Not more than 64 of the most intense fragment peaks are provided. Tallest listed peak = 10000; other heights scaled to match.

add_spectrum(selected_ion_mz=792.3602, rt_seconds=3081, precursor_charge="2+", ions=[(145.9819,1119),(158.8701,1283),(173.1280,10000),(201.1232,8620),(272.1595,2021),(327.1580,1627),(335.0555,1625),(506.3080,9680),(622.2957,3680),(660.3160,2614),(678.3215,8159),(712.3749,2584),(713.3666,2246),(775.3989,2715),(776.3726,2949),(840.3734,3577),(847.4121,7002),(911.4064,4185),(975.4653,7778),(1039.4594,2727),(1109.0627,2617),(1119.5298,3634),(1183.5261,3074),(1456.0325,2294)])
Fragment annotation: 622.2957 y6, 840.3734 y8, 911.4064 y9, 1039.4594 y11, 1183.5261 y13, 201.1232 b2, 272.1595 b3, 776.3726 y8-CH4SO, 847.4121 y9-CH4SO, 975.4653 y11-CH4SO, 173.1280 a2
Top hit: TVAEGSGAAAM[Oxidation]AAAM[Oxidation]SR
Reliability: 0.90
Elemental formula: C61H106N20O25S2; Monoisotopic mass: 1582.7079 Da; Precursor mass error: -1.3 ppm; Backbone bonds with an ion: 7 of 16; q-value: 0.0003; Neutral mass: 1582.706 Da

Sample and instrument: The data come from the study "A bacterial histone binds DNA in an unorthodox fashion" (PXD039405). Sample conditions: organism: Bdellovibrio bacteriovorus; material: cells; extract: whole cell extract; method: Q Exactive, HCD, 120 min gradient. Enzyme: trypsin. Acquired with HCD fragmentation.